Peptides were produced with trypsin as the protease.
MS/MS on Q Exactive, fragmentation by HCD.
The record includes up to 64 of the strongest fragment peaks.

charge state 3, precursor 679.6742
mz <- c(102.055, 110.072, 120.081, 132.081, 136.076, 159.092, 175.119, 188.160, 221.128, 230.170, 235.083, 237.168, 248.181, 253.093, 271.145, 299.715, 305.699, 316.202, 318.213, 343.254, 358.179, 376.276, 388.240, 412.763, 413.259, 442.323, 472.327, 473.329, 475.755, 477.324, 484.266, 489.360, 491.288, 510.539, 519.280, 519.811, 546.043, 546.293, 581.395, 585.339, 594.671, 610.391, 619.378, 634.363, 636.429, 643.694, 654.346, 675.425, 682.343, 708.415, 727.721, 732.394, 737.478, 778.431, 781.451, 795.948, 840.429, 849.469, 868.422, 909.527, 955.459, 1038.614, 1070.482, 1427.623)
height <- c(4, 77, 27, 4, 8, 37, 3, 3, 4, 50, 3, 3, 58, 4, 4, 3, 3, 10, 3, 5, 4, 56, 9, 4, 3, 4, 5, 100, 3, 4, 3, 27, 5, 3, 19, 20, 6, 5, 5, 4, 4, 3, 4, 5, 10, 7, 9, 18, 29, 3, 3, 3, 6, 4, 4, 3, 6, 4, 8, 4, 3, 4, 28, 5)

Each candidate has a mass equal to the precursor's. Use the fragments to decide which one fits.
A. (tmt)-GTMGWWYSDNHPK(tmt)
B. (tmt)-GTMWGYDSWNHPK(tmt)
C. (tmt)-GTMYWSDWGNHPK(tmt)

Chosen: C ((tmt)-GTMYWSDWGNHPK(tmt)). Matching the b and y ions to the spectrum gives 8 for A, 8 for B and 14 for C.

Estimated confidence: 0.99
Ion assignments: 110.07 immonium H, 136.08 immonium Y, 159.09 immonium W, 230.17 cleaved tag, 237.17 y2^2+, 305.70 y3^2+, 376.28 y1, 388.24 b2, 473.33 y2, 475.76 y6-NH3^2+, 484.27 y6^2+, 491.29 a3, 519.28 b3, 610.39 y3, 654.35 a4, 682.34 b4, 781.45 y5, 840.43 a5, 868.42 b5, 955.46 b6, 1070.48 b7, 1427.62 b10